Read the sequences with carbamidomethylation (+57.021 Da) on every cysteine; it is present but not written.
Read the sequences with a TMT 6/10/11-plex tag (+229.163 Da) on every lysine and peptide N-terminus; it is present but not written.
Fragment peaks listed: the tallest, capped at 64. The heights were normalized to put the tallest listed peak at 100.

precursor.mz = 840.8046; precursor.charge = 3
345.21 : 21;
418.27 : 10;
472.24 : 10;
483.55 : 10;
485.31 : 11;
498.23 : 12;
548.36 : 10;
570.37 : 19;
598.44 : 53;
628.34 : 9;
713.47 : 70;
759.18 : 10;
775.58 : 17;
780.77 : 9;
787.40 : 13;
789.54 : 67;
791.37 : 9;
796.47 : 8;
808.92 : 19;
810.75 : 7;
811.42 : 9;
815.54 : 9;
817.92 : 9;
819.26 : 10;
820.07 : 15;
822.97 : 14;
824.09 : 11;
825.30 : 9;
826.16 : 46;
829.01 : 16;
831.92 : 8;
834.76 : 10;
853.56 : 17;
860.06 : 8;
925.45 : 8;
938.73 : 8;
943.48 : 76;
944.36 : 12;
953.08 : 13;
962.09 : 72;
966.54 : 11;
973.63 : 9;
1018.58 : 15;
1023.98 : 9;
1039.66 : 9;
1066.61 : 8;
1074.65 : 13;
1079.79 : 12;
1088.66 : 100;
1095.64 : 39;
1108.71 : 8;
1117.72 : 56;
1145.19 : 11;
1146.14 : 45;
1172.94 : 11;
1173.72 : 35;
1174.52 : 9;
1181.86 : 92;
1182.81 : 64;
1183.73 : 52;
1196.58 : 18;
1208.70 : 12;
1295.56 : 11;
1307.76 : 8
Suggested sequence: GPTLPTGLELVNRPPSSTELGR, 99%
PTMs: only the fixed ones; Chemical formula: C107[13C]4H187N30[15N]O35; Calculated mass: 2519.3910 Da; Error: +0.4 ppm; Intensity explained: 56%; Bonds covered: 15 of 21; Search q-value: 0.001
Annotation:
  1088.66 b19++
  943.48 y9
  962.09 y18++
  713.47 y13++
  789.54 b13++
  1117.72 y21++
  598.44 b4
  1095.64 b9
  1173.72 b21++
  345.21 y3
  570.37 a4
  1196.58 y11-NH3
  853.56 b7
  829.01 b14-H2O++
  1018.58 y19++
  944.36 y9 13C
  1079.79 b19-H2O++
  1208.70 b10
  485.31 b3
  1145.19 b20++
  966.54 b8
  472.24 y9++
  973.63 b17++
  1023.98 b18++
  1307.76 b11
  1108.71 y21-H2O++
  925.45 y9-H2O
  796.47 b6

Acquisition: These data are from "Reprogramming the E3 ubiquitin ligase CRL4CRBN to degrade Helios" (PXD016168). The sample originates from Homo sapiens. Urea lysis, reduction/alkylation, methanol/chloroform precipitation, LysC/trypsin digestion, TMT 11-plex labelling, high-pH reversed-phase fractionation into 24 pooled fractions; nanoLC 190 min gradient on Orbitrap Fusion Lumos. Sample conditions: run type: fraction series; strain: Jurkat; material: cells; health: T-cell acute lymphoblastic leukemia cell line; time: 4 hours; tmt channels: vehicle (DMSO) x3, ALV1 1 µM, ALV2 1 µM; fraction: 2. Digestion: trypsin. Recorded with CID fragmentation (instrument: Orbitrap Fusion Lumos). Expect fragment mass errors of up to 0.5 m/z.